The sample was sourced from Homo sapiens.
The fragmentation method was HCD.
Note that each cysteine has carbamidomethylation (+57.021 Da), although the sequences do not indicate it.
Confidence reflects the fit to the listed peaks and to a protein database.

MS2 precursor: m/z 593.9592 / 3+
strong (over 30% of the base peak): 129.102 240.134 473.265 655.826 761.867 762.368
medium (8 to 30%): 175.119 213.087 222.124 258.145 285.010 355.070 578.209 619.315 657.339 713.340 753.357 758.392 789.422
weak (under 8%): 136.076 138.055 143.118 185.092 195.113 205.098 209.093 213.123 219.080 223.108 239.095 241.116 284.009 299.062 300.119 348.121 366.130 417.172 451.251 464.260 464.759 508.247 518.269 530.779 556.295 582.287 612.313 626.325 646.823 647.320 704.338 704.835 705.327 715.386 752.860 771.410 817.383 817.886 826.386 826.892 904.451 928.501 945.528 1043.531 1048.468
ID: KEPDSYDGITTNQRGV - 90%
Mods: none
Chemical formula: C74H118N22O29
Theoretical neutral mass: 1778.8435 Da
Mass error: +6.9 ppm
Share of listed intensity explained: 70%
Backbone bonds with an ion: 7 of 15
Measured neutral mass: 1778.856 Da
Peaks accounted for:
y9	945.528
y9²⁺	473.265
y10²⁺ +D	530.779
y11²⁺ +Y	612.313
y12²⁺ +S	655.826
y13²⁺ +D	713.340
y14²⁺ +P	761.867
y14³⁺	508.247
y15²⁺ +E	826.386
b2 +KE	258.145
y5-NH3	556.295
y6-NH3	657.339
y7-NH3	758.392
y9-NH3	928.501
y9-H2O²⁺	464.260
y9-NH3²⁺	464.759
y10-NH3	1043.531
y12-H2O²⁺	646.823
y12-NH3²⁺	647.320
y13-H2O²⁺	704.338
y13-NH3²⁺	704.835
y14-H2O²⁺	752.860
y14-NH3²⁺	753.357
y15-H2O²⁺	817.383
y15-NH3²⁺	817.886
b2-H2O	240.134
b2-NH3	241.116
internal-PD-CO	185.092
internal-PD	213.087
internal-PDS	300.119
internal-DSY-H2O	348.121
internal-DSY	366.130
imm(Y)	136.076
y14²⁺+i	762.368
y15²⁺+i	826.892